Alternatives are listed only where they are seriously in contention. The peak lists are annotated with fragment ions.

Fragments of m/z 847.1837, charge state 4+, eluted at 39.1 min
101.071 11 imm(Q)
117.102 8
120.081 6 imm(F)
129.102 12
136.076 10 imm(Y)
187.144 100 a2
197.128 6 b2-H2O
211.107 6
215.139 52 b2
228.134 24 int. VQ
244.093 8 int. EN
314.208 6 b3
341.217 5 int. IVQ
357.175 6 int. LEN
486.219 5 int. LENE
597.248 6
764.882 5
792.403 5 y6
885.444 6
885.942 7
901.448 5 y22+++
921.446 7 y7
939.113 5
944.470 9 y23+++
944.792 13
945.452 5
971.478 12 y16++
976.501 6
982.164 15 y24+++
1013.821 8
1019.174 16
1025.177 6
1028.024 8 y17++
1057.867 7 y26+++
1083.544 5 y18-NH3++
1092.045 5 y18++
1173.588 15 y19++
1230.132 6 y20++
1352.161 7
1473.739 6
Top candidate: TIVQLENEIYQIKQQHGEANKENIRQDF (confidence 90%)
PTMs: none
Chemical formula: C147H233N43O49
Intensity explained: 73%
Bond coverage: 12 of 27
Taxon: Homo sapiens
Precursor neutral mass: 3384.706 Da

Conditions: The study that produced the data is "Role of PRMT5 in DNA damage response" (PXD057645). Taxon: Homo sapiens. The peptides result from digestion with trypsin. Note that the data were acquired on Orbitrap Exploris 240 with HCD fragmentation.